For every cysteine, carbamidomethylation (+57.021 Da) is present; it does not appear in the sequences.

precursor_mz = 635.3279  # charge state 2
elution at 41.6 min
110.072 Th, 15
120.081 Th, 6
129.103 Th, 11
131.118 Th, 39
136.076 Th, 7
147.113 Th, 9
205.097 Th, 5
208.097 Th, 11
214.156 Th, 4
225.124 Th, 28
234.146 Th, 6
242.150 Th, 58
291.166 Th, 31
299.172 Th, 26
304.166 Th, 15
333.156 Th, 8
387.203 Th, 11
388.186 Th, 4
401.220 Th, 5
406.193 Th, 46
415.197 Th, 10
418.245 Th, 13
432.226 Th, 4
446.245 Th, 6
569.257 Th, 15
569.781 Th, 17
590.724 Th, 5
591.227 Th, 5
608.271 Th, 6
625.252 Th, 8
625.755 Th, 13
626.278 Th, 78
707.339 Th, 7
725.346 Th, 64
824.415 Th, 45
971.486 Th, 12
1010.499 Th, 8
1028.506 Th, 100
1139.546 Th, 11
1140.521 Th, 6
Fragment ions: 147.11 is y1 +K | 234.15 is y2 +S | 291.17 is y3 +G | 406.19 is y4 +N[Deamidated] | 569.26 is y5 +Y | 626.28 is y6 +G | 725.35 is y7 +V | 824.42 is y8 +V | 971.49 is y9 +F | 1028.51 is y10 +G | 242.15 is b2 +LQ | 299.17 is b3 +G | 446.25 is b4 +F | 129.10 is y1-H2O | 388.19 is y4-H2O | 608.27 is y6-H2O | 707.34 is y7-H2O | 1010.50 is y10-H2O | 1139.55 is y11-NH3 | 569.78 is y11-H2O 2+ | 225.12 is b2-NH3 | 214.16 is a2 | 418.25 is a4 | 205.10 is int GF | 304.17 is int GFV | 333.16 is int QGF | 432.23 is int QGFV | 120.08 is F immonium | 136.08 is Y immonium
Leading candidate: LQGFVVGYN[Deamidated]GSK
Match probability: 99%
Theoretical neutral mass: 1268.6401 Da
Explained intensity: 84%
Bonds covered: 10 of 11
Source protein: Intraflagellar transport protein 122 homolog (IFT122, Q9HBG6)
Protein's organism: Homo sapiens
Order not shown by the fragments: L1-Q2

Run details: Sample organism: Homo sapiens. The peptides come from proteins digested with trypsin. Fragmentation: HCD.